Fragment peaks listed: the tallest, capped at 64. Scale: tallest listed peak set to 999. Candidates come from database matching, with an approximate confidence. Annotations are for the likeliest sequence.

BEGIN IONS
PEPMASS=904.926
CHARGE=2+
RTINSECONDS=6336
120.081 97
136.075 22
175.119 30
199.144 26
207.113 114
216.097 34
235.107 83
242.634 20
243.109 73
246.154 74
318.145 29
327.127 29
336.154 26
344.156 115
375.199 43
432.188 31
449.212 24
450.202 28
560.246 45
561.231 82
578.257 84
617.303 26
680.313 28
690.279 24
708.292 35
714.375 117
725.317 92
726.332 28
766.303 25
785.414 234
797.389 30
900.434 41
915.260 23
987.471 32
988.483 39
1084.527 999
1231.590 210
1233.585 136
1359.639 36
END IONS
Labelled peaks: 120.081 -> imm(F); 175.119 -> y1; 207.113 -> a2; 216.097 -> internal-TN; 235.107 -> b2; 243.109 -> internal-NQ; 246.154 -> y2; 318.145 -> b3-H2O; 336.154 -> b3; 344.156 -> internal-TNQ; 375.199 -> y3; 432.188 -> b4-H2O; 450.202 -> b4; 560.246 -> b5-H2O; 561.231 -> b5-NH3; 578.257 -> b5; 708.292 -> b6-NH3; 714.375 -> y6; 725.317 -> b6; 785.414 -> y7; 900.434 -> y8; 987.471 -> y9; 988.483 -> y9 M+1; 1084.527 -> y10; 1231.590 -> y11; 1359.639 -> y12
Suggested sequence: SFTNQFPSDAPLEEAR, 99%
Elemental formula: C79H117N21O28
Calculated monoisotopic mass: 1807.8377 Da
Share of listed intensity explained: 86%
Protein match: UBX domain-containing protein 4 (UBXN4, Q92575)
Residues: 331-346
Organism: Homo sapiens
Precursor neutral mass: 1807.837 Da

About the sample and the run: Organism of origin: Homo sapiens. The sample: method: Q Exactive, LC-MS/MS. Fragmentation type: HCD.